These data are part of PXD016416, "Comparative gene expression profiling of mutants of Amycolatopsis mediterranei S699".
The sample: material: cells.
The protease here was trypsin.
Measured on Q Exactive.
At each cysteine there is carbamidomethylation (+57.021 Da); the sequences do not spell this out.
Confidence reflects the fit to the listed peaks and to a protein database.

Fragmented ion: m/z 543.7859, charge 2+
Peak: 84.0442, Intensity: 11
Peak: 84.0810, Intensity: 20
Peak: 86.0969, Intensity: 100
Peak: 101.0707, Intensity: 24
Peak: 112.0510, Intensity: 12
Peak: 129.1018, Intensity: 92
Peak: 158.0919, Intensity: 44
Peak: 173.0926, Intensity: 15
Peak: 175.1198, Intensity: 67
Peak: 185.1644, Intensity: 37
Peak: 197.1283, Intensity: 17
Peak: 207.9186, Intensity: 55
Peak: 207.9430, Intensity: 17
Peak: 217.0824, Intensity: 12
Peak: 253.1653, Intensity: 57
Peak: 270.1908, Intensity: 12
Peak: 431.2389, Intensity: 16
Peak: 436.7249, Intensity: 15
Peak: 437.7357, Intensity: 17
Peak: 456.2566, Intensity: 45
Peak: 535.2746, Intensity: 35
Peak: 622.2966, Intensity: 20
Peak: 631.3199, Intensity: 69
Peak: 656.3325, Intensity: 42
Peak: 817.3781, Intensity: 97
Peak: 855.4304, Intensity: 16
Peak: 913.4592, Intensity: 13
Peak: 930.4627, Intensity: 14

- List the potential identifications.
  LRADAEQAGR
Certainty: confident, 99%

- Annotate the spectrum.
  86.0969 is immonium L/I, 817.3781 is y8, 631.3199 is y6, 175.1198 is y1, 253.1653 is b2-NH3, 456.2566 is b4, 158.0919 is y1-NH3, 656.3325 is b6, 535.2746 is prec-NH3^2+, 101.0707 is immonium Q, 855.4304 is b8, 431.2389 is y4, 270.1908 is b2, 84.0442 is immonium E-H2O

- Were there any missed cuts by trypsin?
  The chain stayed uncut after R2, which makes 1.

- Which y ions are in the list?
  y1, y4, y6 and y8.

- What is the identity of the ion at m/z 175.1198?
  The peak at m/z 175.1198 is assigned to y1, which represents the last residue (R), charge 1+.